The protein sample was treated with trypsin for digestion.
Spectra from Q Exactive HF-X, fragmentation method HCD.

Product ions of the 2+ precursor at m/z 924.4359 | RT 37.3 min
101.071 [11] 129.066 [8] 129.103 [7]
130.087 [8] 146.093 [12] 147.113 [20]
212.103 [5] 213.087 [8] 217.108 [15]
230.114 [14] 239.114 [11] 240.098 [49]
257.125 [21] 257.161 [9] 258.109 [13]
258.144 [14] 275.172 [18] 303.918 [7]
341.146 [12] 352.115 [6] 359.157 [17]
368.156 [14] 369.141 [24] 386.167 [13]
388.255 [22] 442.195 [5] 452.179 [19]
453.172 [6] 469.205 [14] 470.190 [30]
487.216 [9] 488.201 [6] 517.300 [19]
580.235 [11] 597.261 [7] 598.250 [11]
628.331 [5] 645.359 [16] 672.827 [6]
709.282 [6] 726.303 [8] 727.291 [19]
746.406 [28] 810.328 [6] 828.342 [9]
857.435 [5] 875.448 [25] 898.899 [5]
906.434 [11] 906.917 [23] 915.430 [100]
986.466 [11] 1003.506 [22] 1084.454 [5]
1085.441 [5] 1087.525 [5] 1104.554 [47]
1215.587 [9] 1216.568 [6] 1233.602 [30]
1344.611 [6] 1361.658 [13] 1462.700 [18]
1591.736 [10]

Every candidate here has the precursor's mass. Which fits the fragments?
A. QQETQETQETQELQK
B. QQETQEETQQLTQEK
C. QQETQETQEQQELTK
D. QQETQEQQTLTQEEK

Option A: QQETQETQETQELQK. The number of matched b and y ions is 16 for A, 10 for B, 12 for C and 9 for D.

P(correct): 99%
Peak labels:
101.071 → a1
129.103 → y1-H2O
130.087 → y1-NH3
147.113 → y1
212.103 → internal TQ-H2O
230.114 → internal TQ
239.114 → b2-H2O
240.098 → b2-NH3
257.125 → b2
257.161 → y2-H2O
258.109 → internal QE
258.144 → y2-NH3
275.172 → y2
341.146 → internal QET-H2O
359.157 → internal QET
368.156 → b3-H2O
369.141 → b3-NH3
386.167 → b3
388.255 → y3
469.205 → b4-H2O
470.190 → b4-NH3
487.216 → b4
488.201 → internal ETQE
517.300 → y4
597.261 → b5-H2O
598.250 → b5-NH3
628.331 → y5-NH3
645.359 → y5
726.303 → b6-H2O
727.291 → b6-NH3
746.406 → y6
828.342 → b7-NH3
857.435 → y7-H2O
875.448 → y7
915.430 → precursor-H2O++
1003.506 → y8
1084.454 → b9-H2O
1085.441 → b9-NH3
1087.525 → y9-NH3
1104.554 → y9
1215.587 → y10-H2O
1216.568 → y10-NH3
1233.602 → y10
1361.658 → y11
1462.700 → y12
1591.736 → y13